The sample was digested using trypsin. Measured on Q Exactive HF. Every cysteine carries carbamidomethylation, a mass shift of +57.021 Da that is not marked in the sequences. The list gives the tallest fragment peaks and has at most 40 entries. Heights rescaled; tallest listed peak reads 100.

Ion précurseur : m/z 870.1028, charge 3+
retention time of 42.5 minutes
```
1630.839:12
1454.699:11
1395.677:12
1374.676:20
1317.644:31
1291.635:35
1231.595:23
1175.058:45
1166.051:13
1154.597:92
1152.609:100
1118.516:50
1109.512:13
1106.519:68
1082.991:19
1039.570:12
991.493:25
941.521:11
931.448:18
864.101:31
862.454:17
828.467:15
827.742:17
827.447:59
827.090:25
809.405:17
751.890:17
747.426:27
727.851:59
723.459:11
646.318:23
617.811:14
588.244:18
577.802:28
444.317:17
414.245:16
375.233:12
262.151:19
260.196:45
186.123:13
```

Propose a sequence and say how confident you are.
EKRPIVMNADYGKDEDSSEALLK, confident, 98%

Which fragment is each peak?
  186.123 int(GK)
  260.196 y2
  414.245 b3
  444.317 y4
  577.802 b10^2+
  617.811 y11^2+
  646.318 y12^2+
  727.851 y13^2+
  747.426 y7
  751.890 b13^2+
  809.405 b14^2+
  827.090 y22^3+
  862.454 y8
  864.101 parent-H2O^3+
  931.448 b16^2+
  991.493 y9
  1039.570 b9
  1082.991 b19^2+
  1106.519 y10
  1109.512 b20-H2O^2+
  1118.516 b20^2+
  1154.597 b10
  1166.051 b21-H2O^2+
  1175.058 b21^2+
  1231.595 b22^2+
  1291.635 y12
  1374.676 b12
  1454.699 y13
Likely interfering peptide: LACNEPNNPNQLISR, charge 2, m/z 870.44; its peaks: y2 262.151, y3 375.233, b5 588.244, y8 941.521, y10 1152.609